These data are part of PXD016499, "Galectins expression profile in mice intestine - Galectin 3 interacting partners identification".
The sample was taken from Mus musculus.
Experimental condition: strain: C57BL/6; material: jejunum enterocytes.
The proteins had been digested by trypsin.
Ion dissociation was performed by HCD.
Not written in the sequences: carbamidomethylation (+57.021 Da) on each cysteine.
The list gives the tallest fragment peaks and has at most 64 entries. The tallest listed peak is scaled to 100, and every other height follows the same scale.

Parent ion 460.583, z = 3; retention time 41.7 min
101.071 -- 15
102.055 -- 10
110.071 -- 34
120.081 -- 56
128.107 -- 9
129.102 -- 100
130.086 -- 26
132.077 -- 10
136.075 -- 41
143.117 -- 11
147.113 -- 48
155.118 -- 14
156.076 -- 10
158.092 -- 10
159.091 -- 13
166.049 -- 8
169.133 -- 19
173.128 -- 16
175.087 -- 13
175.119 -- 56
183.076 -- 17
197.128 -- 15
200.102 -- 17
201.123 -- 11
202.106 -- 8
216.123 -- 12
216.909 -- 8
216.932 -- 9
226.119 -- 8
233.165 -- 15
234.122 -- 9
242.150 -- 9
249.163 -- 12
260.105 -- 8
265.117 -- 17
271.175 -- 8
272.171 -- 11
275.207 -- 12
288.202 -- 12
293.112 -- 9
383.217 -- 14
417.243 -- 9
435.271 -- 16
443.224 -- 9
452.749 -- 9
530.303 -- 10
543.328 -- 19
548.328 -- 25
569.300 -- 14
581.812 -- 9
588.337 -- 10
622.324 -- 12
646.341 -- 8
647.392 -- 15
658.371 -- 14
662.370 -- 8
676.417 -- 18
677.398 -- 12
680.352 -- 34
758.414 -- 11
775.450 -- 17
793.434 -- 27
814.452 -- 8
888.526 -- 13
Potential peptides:
1. AQEYLQVCLKK - almost certain
Mods: only the fixed ones | Elemental formula: C61H102N16O18S | Monoisotopic mass: 1378.7279 Da | Matched intensity: 35%
Fragment matches:
147.113 y1
275.207 y2
548.328 y4
647.392 y5
775.450 y6
888.526 y7
200.102 b2
129.102 y1-H2O
130.086 y1-NH3
758.414 y6-NH3
581.812 y9-H2O++
646.341 y10-NH3++
183.076 b2-NH3
101.071 immonium Q
102.055 immonium E
136.075 immonium Y